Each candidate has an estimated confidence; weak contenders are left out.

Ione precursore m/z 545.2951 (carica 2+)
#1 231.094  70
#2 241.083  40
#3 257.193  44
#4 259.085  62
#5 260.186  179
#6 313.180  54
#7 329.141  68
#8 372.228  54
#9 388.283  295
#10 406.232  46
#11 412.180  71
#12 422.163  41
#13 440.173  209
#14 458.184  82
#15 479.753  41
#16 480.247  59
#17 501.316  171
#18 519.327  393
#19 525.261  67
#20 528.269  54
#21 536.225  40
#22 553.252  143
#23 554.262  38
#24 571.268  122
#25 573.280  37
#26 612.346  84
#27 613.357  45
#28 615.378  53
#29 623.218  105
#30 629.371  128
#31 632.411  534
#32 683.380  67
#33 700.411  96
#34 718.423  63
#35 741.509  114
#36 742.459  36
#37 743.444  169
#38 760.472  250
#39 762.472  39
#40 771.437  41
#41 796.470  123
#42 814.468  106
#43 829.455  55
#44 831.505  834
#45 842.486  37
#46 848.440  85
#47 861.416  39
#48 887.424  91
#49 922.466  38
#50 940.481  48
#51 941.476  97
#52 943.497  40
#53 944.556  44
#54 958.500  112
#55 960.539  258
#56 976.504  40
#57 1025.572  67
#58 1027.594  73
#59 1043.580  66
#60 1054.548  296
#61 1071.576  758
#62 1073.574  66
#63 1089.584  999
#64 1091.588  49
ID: EEAQIMKKL, probability 99%
Modifications: none | Elemental formula: C47H84N12O15S | Precursor mass error: -13.1 ppm | Bond coverage: 7 of 8 | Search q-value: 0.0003 | Organism: Homo sapiens | Observed mass: 1088.576 Da | Order not fixed by the main ion series: none
Peak annotations: y3 +KKL 388.283 | y4 +M 519.327 | y5 +I 632.411 | y6 +Q 760.472 | y7 +A 831.505 | y8 +E 960.539 | b2 +EE 259.085 | b4 +AQ 458.184 | b5 +I 571.268 | b8 +MKK 958.500 | b8^2+ 479.753 | y4-H2O 501.316 | y5-NH3 615.378 | y6-NH3 743.444 | y6-NH3^2+ 372.228 | y7-NH3 814.468 | y8-NH3 943.497 | b2-H2O 241.083 | b4-H2O 440.173 | b5-H2O 553.252 | b8-H2O 940.481 | b8-NH3 941.476 | a2 231.094 | p 1089.584 | internal-KK 257.193 | internal-AQI 313.180 | internal-EAQ 329.141 | b5-H2O isotope 554.262

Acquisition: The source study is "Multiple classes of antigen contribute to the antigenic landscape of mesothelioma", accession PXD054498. The analysed material came from Homo sapiens. Keep in mind that nobody digested this sample with a protease before measuring it. Data were collected on Bruker Daltonics timsTOF series.